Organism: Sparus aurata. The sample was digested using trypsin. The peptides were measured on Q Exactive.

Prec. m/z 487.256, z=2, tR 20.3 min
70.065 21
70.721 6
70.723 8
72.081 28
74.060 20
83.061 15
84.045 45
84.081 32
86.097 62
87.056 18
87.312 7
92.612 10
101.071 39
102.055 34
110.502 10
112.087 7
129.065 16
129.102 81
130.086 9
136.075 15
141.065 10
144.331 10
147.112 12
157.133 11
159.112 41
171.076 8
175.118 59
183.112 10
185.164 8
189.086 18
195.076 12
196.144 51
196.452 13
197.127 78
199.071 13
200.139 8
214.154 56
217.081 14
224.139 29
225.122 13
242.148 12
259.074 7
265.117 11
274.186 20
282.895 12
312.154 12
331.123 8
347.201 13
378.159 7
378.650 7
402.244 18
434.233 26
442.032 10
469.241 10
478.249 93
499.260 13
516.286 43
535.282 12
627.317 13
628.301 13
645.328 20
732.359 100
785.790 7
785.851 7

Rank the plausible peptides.
- QLSENQVR: 99%

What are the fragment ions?
imm(V) = 72.081, imm(E-H2O) = 84.045, imm(L/I) = 86.097, imm(N) = 87.056, a1 = 101.071, imm(E) = 102.055, imm(R-NH3) = 112.087, y1 = 175.118, internal-SE-CO = 189.086, internal-SE-H2O = 199.071, a2 = 214.154, internal-SE = 217.081, b2-H2O = 224.139, b2-NH3 = 225.122, b2 = 242.148, y2 = 274.186, b3-NH3 = 312.154, internal-SEN = 331.123, y3 = 402.244, parent-H2O 2+ = 478.249, y4-NH3 = 499.260, y4 = 516.286, y5-H2O = 627.317, y5-NH3 = 628.301, y5 = 645.328, y6 = 732.359

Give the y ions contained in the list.
y1, y2, y3, y4, y5 and y6.